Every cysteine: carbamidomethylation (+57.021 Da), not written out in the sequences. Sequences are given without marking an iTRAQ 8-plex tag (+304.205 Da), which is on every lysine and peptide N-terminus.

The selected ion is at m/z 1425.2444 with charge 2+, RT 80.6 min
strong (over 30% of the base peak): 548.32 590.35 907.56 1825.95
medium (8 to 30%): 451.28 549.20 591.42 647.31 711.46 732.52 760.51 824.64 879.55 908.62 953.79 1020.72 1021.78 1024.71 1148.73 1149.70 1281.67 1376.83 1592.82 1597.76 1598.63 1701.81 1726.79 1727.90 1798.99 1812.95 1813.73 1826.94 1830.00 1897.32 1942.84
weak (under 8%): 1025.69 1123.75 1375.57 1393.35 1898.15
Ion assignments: 548.32 [y2]; 590.35 [b3]; 907.56 [b6]; 1825.95 [b13]; 1826.94 [b13 M+1]; 549.20 [y2 M+1]; 760.51 [b5]; 1020.72 [b7]; 711.46 [y3]; 953.79 [y5]; 1701.81 [y11]; 1148.73 [b8]; 1024.71 [y6]; 1597.76 [b11]; 451.28 [y1]; 1726.79 [b12]; 1021.78 [b7 M+1]; 647.31 [b4]; 1727.90 [b12 M+1]; 1812.95 [y12-NH3]; 732.52 [a5]; 824.64 [y4]; 908.62 [b6 M+1]; 1598.63 [b11 M+1]; 1149.70 [b8 M+1]; 591.42 [b3 M+1]; 879.55 [a6]; 1942.84 [y13]; 1830.00 [y12]; 1025.69 [y6 M+1]; 1123.75 [y7]
Best hit: LGDGLFLQCCEEVAELYPK
Conf.: 90%
Modifications: only the fixed ones
Elemental formula: C113[13C]14H201N29[15N]2O38S2
Theoretical neutral mass: 2848.4601 Da
Intensity explained: 87%
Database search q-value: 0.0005
From protein: Isocitrate dehydrogenase [NAD] subunit beta, mitochondrial (Idh3B, Q68FX0)

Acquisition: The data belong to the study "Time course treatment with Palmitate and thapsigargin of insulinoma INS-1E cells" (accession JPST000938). Taxon: Rattus rattus. Recorded for this sample: material: INS-1E insulinoma cells; strain: INS-1E. Protein cleavage by trypsin. Fragmentation was carried out by CID, with LTQ Orbitrap Velos as the instrument. MS2 resolution: low (0.5 m/z tolerance).